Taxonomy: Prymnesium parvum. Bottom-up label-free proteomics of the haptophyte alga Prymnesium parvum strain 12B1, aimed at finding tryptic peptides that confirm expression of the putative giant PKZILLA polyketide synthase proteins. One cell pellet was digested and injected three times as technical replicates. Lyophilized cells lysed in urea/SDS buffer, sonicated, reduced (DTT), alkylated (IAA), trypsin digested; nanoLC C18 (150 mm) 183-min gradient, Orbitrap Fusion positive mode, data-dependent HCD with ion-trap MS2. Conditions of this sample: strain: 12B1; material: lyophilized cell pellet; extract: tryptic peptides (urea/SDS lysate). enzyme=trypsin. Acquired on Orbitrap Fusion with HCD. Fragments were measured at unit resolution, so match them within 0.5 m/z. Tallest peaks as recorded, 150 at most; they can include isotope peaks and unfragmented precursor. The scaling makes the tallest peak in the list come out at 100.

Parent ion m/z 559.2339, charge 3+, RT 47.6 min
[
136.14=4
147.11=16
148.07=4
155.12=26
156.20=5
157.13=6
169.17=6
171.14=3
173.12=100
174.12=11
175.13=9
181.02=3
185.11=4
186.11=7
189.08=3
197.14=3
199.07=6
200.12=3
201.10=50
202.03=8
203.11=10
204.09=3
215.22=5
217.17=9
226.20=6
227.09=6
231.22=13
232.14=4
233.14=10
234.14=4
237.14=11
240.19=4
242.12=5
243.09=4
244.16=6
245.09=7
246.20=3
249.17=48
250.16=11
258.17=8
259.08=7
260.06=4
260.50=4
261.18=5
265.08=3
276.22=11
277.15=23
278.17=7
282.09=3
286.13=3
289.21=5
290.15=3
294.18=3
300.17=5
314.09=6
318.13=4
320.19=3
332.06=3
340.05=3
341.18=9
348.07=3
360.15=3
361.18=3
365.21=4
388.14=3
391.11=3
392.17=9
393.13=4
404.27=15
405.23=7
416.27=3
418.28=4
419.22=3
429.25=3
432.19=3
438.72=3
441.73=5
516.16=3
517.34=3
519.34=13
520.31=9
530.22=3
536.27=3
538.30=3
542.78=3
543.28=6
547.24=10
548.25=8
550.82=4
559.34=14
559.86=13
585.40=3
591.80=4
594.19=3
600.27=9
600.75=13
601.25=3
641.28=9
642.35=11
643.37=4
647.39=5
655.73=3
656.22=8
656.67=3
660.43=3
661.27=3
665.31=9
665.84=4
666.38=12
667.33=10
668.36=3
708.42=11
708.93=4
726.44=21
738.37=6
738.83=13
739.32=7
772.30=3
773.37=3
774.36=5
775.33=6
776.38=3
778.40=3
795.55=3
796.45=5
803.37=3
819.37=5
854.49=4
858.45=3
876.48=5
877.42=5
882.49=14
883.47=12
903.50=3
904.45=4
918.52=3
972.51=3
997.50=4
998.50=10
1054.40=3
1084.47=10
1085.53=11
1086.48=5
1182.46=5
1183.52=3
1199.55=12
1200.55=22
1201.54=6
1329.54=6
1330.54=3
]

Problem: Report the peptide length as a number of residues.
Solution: Number of residues: 14.

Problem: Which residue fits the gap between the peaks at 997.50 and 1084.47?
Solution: Taking the difference yields 86.97, in agreement with serine (S), residue mass 87.03.

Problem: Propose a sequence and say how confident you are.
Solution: AEFEDSDSEFDKEK
Reliability: 99%

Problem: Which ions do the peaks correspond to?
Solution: 147.11 (y1); 173.12 (a2); 201.10 (b2); 258.17 (y2-H2O); 276.22 (y2); 320.19 (a3); 404.27 (y3); 519.34 (y4); 542.78 (y9++); 600.75 (y10++); 666.38 (y5); 738.37 (y12++); 882.49 (y7); 997.50 (y8); 1084.47 (y9); 1199.55 (y10)

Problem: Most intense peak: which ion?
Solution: m/z 173.12 corresponds to a2, i.e. the first 2 residues (AE), charge 1+, minus CO.